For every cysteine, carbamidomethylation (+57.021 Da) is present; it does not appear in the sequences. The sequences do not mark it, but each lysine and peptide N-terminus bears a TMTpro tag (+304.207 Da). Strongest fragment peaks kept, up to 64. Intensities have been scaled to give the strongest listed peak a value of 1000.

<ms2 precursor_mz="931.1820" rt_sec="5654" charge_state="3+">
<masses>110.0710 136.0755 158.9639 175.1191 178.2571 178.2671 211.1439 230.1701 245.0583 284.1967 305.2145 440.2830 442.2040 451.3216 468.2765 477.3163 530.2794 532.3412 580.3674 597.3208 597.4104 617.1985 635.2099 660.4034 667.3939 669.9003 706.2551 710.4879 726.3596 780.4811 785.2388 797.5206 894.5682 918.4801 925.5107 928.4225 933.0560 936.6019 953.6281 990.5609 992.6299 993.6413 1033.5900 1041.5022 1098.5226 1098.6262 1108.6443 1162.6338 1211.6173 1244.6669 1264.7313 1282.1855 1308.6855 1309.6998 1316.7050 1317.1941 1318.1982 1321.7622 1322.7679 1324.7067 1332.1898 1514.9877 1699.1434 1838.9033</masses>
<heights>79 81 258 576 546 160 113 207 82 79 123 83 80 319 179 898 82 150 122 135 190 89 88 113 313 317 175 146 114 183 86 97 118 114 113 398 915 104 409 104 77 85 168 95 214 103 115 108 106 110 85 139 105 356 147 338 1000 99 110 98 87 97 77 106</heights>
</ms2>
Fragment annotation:
175.1191: y1 +R
597.4104: y5
710.4879: y6 +L
953.6281: y8 +SR
477.3163: y8 2+
669.9003: y13 2+
1033.5900: y20 2+
1162.6338: y22 2+ +EE
468.2765: b1 +Y
597.3208: b2 +E
726.3596: b3 +E
928.4225: b5 +SD
1041.5022: b6 +L
1098.5226: b7 +G
1211.6173: b8 +L
1324.7067: b9 +L
1838.9033: b15
936.6019: y8-NH3
1108.6443: y10-NH3
1264.7313: y12-NH3
1321.7622: y13-NH3
440.2830: a1
925.5107: parent-NH3 3+
284.1967: internal-LGL
136.0755: immonium Y
305.2145: whole tag
1322.7679: y13-NH3 isotope
Peptide: YEESDLGLLEGGVGDSRLPLVLR - 99%
Modified residues: only the fixed ones; Monoisotopic mass: 2790.5088 Da; Mass error: +5.5 ppm; Bond coverage: 13 of 22; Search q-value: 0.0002; Protein's organism: Mus musculus

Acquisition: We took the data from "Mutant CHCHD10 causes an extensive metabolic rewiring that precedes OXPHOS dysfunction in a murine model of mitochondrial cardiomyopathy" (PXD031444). Taxonomy: Mus musculus. Heart tissue was minced, homogenized and lysed in 9 M urea, 50 mM Tris pH 8 with phosphatase and protease inhibitors. LC-MS/MS was run on an Orbitrap Fusion Lumos. Recorded for this sample: material: heart. The protease used was trypsin. Mass spectrometer Orbitrap Fusion Lumos, fragmentation HCD.